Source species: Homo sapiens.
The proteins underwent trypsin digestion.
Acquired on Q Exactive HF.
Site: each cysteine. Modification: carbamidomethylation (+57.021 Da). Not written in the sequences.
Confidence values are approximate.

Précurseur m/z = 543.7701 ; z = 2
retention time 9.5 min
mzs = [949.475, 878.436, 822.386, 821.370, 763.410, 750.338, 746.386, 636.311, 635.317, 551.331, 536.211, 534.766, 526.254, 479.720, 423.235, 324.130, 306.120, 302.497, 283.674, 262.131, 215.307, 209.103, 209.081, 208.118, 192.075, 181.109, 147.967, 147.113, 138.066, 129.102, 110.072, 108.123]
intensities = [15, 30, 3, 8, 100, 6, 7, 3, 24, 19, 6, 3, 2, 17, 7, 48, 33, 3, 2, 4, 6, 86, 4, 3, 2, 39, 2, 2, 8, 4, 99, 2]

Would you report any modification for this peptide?
No modification to report.

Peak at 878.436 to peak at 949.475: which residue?
The gap equals 71.039 and corresponds to alanine (A), which has a residue mass of 71.037.

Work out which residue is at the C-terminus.
Residue: lysine (K).

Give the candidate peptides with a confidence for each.
* HADPDFTRK (confidence 99%)

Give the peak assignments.
Imm-H 110.072; y1-H2O 129.102; y1 147.113; a2 181.109; b2 209.103; b3-H2O 306.120; b3 324.130; precursor-H2O(2+) 534.766; b5 536.211; y4 551.331; y6-NH3 746.386; y6 763.410; y7 878.436; y8 949.475

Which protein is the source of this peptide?
Inter-alpha-trypsin inhibitor heavy chain H2 (ITIH2, P19823), residues 574 to 582.

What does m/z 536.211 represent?
m/z 536.211 is labelled b5, which refers to the first 5 residues (HADPD), charge 1+.

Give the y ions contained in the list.
y1, y4, y6, y7 and y8.

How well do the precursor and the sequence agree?
Compared with the calculated m/z (543.7700), the error amounts to +0.2 ppm.